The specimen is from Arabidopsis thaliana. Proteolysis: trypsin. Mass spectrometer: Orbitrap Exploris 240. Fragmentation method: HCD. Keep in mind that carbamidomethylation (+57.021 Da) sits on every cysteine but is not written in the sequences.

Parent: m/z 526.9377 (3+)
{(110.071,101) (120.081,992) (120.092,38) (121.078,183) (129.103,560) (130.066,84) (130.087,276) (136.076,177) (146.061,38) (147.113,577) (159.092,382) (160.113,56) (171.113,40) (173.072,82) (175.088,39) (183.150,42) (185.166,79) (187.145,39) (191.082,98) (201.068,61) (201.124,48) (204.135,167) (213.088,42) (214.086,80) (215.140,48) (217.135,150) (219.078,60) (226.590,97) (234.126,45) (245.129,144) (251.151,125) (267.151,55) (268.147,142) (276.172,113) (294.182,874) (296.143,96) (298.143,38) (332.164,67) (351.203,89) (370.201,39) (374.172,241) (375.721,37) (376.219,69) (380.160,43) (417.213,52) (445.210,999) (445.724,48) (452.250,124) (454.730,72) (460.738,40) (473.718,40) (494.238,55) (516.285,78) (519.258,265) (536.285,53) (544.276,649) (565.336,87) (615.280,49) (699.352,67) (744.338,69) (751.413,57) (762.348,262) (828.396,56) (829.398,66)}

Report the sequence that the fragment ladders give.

Given a precursor m/z of 526.9377 and a charge of 3+, the neutral mass equals 1577.791 Da.

y ions, from the C-terminus, starting at water plus a proton (19.018):
y1 147.113: +128.095 = K
y2 204.135: +57.022 = G
y3 351.203: +147.068 = F
y4 452.250: +101.047 = T
y5 565.336: +113.086 = L/I
y6 751.413: +186.077 = W
Step from the final y ion to the whole peptide (MH+): 827.39 = residues left unassigned

With a proton (1.007) as the starting point, the b ladder from the N-terminus reads:
b2 251.151: +250.144 = possibly H + L/I (order not shown)
b(n) 536.285: +285.134 = possibly E + R, or V + W (order not shown)
b(n) 699.352: +163.067 = Y
b(n) 828.396: +129.044 = E

So far the sequence reads <250.144><285.134>YEWLTFGK, with masses in place of the unread parts. Any L could be I.

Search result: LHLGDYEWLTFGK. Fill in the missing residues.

LH weighs 250.143, for the gap of 250.144.
LGD weighs 285.132, for the gap of 285.134.
Calculated mass 1577.788 Da; observed 1577.791 Da.

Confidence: secure, 99%
Peak identities:
120.081: Imm-F
147.113: y(1)
129.103: y(1)-H2O
159.092: Imm-W
130.087: y(1)-NH3
136.076: Imm-Y
204.135: y(2)
251.151: b(2)
452.250: y(4)
110.071: Imm-H
351.203: y(3)
565.336: y(5)
699.352: b(6)
751.413: y(6)
828.396: b(7)
536.285: b(5)